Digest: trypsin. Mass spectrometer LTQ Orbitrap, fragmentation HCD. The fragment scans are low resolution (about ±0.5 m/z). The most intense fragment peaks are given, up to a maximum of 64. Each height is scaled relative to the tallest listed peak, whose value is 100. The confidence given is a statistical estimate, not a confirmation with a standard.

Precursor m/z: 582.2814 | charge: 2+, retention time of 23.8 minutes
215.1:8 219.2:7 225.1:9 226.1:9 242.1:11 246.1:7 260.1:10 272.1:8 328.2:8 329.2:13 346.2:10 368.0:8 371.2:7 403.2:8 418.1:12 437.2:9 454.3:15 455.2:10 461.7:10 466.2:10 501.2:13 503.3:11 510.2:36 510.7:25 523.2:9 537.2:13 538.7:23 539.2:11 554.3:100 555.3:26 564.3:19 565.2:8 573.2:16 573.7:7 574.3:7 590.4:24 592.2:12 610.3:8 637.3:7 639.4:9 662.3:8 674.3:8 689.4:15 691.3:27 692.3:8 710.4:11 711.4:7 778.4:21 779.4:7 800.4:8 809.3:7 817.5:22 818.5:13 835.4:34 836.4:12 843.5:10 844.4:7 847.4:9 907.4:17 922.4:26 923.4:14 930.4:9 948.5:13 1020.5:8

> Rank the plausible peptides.
#1 SGPHGPGTSGGPR | near certain, 99%

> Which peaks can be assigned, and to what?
{"242.1": "b3", "272.1": "y2", "329.2": "y3", "461.7": "y10++", "510.2": "y11++", "538.7": "y12++", "573.2": "precursor-H2O++", "590.4": "b7", "674.3": "b8-NH3", "691.3": "b8", "692.3": "b8 isotope", "710.4": "y8-H2O", "778.4": "b9", "779.4": "b9 isotope", "817.5": "b10-H2O", "818.5": "b10-H2O isotope", "835.4": "b10", "836.4": "b10 isotope", "922.4": "y10", "923.4": "y10 isotope"}

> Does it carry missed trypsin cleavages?
None were missed.